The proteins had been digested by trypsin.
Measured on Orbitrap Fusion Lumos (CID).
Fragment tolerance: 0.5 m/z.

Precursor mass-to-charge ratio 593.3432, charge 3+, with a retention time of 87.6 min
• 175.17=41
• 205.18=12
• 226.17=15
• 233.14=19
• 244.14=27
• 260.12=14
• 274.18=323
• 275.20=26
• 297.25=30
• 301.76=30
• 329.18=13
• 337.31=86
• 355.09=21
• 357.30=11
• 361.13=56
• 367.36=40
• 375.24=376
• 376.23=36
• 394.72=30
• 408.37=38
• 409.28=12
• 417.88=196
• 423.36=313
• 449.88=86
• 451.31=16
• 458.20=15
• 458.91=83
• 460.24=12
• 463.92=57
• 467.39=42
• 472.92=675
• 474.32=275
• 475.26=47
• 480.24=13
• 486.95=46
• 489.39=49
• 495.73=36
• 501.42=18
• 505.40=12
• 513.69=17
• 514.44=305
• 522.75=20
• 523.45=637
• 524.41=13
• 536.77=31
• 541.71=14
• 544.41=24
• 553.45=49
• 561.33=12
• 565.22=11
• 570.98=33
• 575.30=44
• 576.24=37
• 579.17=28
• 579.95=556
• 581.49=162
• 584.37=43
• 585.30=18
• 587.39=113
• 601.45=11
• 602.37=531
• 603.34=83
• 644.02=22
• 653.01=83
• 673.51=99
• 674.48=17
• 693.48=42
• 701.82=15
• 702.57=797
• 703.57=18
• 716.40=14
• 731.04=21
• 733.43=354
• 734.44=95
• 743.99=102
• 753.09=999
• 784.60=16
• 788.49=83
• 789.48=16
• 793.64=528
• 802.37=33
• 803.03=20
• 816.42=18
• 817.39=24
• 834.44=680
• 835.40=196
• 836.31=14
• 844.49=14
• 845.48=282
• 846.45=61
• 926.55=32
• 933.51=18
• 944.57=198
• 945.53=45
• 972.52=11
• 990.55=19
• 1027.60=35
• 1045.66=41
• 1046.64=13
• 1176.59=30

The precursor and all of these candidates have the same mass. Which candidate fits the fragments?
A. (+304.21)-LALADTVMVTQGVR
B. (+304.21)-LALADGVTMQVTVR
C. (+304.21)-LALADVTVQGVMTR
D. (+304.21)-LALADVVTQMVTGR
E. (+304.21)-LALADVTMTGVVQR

B ((+304.21)-LALADGVTMQVTVR).

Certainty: very strong
Matched peaks:
ion	m/z
y1+	175.17
y2+	274.18
b4++	337.31
y6++	367.36
y3+	375.24
y3+ iso1	376.23
y7++	417.88
b6++	423.36
b7-H2O++	463.92
y8++	467.39
b7++	472.92
y4+	474.32
y4+ iso1	475.26
b2+	489.39
y9++	495.73
b8-H2O++	514.44
b8++	523.45
y10++	553.45
b9-H2O++ or y11-H2O++	579.95
parent-H2O+++	587.39
y5+ or b3+	602.37
b10++	653.01
b4+	673.51
b4+ iso1	674.48
b11-H2O++	693.48
b11++	702.57
y6+	733.43
y6+ iso1	734.44
b12-H2O++	743.99
b12++	753.09
b5+	788.49
b5+ iso1	789.48
b13-H2O++	793.64
b13++	802.37
y7+	834.44
y7+ iso1	835.40
b6+	845.48
b6+ iso1	846.45
b7-H2O+	926.55
y8+	933.51
b7+	944.57
b7+ iso1	945.53
y9+	990.55
b8-H2O+	1027.60
b8+	1045.66
b8+ iso1	1046.64